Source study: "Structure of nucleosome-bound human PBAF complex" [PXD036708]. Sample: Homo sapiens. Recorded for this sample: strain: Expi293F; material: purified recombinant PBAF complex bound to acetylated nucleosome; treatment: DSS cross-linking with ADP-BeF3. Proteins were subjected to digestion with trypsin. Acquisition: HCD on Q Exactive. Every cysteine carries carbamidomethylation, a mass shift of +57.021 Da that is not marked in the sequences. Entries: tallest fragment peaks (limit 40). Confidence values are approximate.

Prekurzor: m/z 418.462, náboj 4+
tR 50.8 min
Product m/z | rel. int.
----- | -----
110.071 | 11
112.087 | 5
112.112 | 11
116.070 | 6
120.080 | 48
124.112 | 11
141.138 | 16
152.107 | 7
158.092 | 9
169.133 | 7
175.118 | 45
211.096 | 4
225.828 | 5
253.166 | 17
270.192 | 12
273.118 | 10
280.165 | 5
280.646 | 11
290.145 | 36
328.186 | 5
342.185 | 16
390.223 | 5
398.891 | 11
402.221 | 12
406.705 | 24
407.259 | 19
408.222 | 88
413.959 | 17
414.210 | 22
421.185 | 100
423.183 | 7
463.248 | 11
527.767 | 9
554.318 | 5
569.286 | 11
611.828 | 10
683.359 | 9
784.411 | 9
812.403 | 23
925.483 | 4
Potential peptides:
1. LRHFEELET(-h2o)IMDR: 0.80
2. LRHFEELE(-h2o)TIMDR: 0.05
Observed mass: 1669.819 Da
Ions assigned (top candidate): 175.118 is y1+, 290.145 is y2+, 421.185 is y3+, 211.096 is y3++, 270.192 is b2+, 554.318 is b4+, 683.359 is b5+, 342.185 is b5++, 812.403 is b6+, 406.705 is b6++, 925.483 is b7+, 463.248 is b7++, 527.767 is b8++, 569.286 is b9++, 158.092 is y1-NH3+, 273.118 is y2-NH3+, 253.166 is b2-NH3+, 390.223 is b3-NH3+, 784.411 is a6+, 413.959 is p-H2O++++, 110.071 is imm(H), 112.087 is imm(R-NH3), 120.080 is imm(F), 414.210 is p-H2O++++ iso1